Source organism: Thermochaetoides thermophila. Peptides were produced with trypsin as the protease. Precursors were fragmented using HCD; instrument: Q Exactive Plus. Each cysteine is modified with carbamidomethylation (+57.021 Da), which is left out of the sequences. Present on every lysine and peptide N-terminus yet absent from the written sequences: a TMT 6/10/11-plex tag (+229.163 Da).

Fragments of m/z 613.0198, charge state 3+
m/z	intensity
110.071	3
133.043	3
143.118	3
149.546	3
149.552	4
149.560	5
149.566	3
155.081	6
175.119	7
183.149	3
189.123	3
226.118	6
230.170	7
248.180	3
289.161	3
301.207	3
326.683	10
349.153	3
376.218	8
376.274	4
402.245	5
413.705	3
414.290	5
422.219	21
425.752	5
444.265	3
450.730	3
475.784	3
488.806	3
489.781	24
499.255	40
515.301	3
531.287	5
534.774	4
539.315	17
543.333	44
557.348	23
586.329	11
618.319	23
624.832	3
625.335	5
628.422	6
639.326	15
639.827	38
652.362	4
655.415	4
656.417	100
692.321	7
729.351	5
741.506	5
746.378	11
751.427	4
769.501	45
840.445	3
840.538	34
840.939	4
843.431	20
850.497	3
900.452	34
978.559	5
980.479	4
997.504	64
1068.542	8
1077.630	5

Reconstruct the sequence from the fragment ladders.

The precursor at m/z 613.0198 with charge 3+ has a neutral mass of 1836.038 Da.

y series read C-terminus first; origin at water plus a proton (19.018):
y1 175.119: +156.101 = R
y2 289.161: +114.042 = N
y3 402.245: +113.084 = L/I
y4 531.287: +129.042 = E
y5 618.319: +87.032 = S
y6 746.378: +128.059 = Q
y7 843.431: +97.053 = P
y8 900.452: +57.021 = G
y9 997.504: +97.052 = P
y10 1068.542: +71.038 = A
Interval from the last y ion to the full peptide (MH+): 768.50 = a gap (residues unknown)

The b ions, taken from the N-terminus, build up from a proton (1.007):
b1 301.207: +300.200 = A with the terminal +229.16
b2 414.290: +113.083 = L/I
b3 543.333: +129.043 = E
b4 656.417: +113.084 = L/I
b5 769.501: +113.084 = L/I
b6 840.538: +71.037 = A

Answer: the peptide is ALELIAPGPQSEINR, with calculated mass 1836.031 Da. The masses do not tell L from I, so that choice is not read from the ladders.

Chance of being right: 0.90
Fragment matches:
internal-PG	155.081
y1	175.119
internal-PQ	226.118
cleaved tag	230.170
y2	289.161
b1	301.207
y3	402.245
y7-NH3²⁺	413.705
b2	414.290
y7²⁺	422.219
y8²⁺	450.730
y9²⁺	499.255
y4	531.287
y10²⁺	534.774
b3	543.333
y5	618.319
a4	628.422
b4	656.417
y6-NH3	729.351
a5	741.506
y6	746.378
b5	769.501
b6	840.538
y7	843.431
y8	900.452
y9-NH3	980.479
y9	997.504
y10	1068.542
Further peaks fit a co-eluting peptide: VDAHVVQVPLSNCGL (3+, m/z 613.00): y2 189.123, y3 349.153, b2 444.265, b3 515.301, b4 652.362, b5 751.427, b6 850.497, b7 978.559, b8 1077.630